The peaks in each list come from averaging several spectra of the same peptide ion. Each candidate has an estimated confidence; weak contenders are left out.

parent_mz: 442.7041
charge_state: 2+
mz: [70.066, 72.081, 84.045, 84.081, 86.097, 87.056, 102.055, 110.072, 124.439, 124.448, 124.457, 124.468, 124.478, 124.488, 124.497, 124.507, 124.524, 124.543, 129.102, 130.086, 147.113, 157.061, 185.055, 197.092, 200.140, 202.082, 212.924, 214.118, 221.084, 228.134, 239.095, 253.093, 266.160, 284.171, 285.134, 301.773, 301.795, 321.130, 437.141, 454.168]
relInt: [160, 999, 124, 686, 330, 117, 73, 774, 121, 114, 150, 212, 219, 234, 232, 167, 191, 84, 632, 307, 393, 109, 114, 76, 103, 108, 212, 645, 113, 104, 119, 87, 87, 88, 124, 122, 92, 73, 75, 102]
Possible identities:
#1 SNHDFHK (99%)
Chemical formula: C38H53N13O12
Theoretical neutral mass: 883.3937 Da
Explained intensity: 40%
Protein: 3-dehydroquinate dehydratase (aroD, P05194)
Protein positions: 141-147
Residues the ladder does not order: S1-N2, H3-D4
Ions assigned:
| m/z | ion |
|---|---|
| 147.113 | y1 |
| 284.171 | y2 |
| 202.082 | b2 |
| 454.168 | b4 |
| 129.102 | y1-H2O |
| 130.086 | y1-NH3 |
| 266.160 | y2-H2O |
| 185.055 | b2-NH3 |
| 321.130 | b3-H2O |
| 437.141 | b4-NH3 |
| 84.081 | imm K-NH3 |
| 87.056 | imm N |
| 110.072 | imm H |

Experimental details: Taxon: Escherichia coli. MS/MS fragmentation: HCD.